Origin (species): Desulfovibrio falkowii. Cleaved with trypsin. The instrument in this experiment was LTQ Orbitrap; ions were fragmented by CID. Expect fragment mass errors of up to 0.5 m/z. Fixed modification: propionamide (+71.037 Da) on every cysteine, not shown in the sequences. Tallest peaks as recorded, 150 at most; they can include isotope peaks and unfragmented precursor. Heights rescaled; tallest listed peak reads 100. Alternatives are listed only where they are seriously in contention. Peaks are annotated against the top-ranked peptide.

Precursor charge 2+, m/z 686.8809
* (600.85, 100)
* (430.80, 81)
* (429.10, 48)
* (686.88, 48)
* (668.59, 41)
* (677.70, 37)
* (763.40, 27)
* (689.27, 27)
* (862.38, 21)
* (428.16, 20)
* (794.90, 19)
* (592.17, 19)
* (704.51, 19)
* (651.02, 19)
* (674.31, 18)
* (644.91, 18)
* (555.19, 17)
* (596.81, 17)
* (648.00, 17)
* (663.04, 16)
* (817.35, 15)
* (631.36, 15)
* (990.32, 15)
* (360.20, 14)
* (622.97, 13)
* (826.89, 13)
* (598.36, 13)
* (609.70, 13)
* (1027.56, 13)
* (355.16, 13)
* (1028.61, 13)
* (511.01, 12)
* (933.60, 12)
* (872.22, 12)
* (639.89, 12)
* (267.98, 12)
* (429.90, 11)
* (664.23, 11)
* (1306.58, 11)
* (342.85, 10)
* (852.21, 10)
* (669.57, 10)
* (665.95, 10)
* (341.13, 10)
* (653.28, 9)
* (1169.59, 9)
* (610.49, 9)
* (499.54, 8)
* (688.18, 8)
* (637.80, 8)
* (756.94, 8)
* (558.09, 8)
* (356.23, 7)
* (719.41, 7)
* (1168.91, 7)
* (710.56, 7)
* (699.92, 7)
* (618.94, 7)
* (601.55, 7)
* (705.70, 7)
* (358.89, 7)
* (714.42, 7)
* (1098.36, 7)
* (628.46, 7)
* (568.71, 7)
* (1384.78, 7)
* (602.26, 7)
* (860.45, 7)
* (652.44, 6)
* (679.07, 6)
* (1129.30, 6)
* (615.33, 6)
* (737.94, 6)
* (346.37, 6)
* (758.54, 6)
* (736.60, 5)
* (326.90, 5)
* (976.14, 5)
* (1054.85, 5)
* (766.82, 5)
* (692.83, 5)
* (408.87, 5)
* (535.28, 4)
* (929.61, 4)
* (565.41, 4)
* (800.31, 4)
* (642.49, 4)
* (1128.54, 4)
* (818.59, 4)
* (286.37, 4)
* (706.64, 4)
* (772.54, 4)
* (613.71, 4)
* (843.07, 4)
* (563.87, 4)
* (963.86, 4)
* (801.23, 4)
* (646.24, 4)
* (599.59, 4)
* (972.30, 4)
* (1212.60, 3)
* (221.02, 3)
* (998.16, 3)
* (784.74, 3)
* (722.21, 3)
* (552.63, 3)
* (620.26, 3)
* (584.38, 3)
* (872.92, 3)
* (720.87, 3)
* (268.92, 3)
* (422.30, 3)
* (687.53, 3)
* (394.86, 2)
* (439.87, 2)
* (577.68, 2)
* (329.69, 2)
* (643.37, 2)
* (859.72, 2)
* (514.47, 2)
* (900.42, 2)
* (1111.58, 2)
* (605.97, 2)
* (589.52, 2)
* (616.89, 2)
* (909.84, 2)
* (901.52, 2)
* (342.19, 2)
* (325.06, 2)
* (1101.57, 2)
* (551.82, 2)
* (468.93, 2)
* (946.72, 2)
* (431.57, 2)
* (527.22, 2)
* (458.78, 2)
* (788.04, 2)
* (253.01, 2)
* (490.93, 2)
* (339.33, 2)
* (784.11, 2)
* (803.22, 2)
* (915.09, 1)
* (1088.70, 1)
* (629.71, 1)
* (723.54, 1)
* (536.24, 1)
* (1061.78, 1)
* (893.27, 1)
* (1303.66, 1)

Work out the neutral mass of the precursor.
The calculation (m/z − 1.00728) × 2 returns 1371.747 Da.

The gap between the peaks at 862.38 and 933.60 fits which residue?
With a residue mass of 71.04, alanine (A) matches the gap of 71.22.

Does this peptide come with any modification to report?
No.

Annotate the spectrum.
763.40  y8
862.38  y9 +V
933.60  y10 +A
990.32  y11 +G
600.85  y13(2+) +PL
511.01  b6
1027.56  b11
1169.59  b13 +AA
422.30  b5-H2O
592.17  b7-H2O
355.16  a4
677.70  prec-H2O(2+)

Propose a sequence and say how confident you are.
ATPLGAVAQFAAAGK (99%)

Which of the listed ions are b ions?
b6, b11 and b13.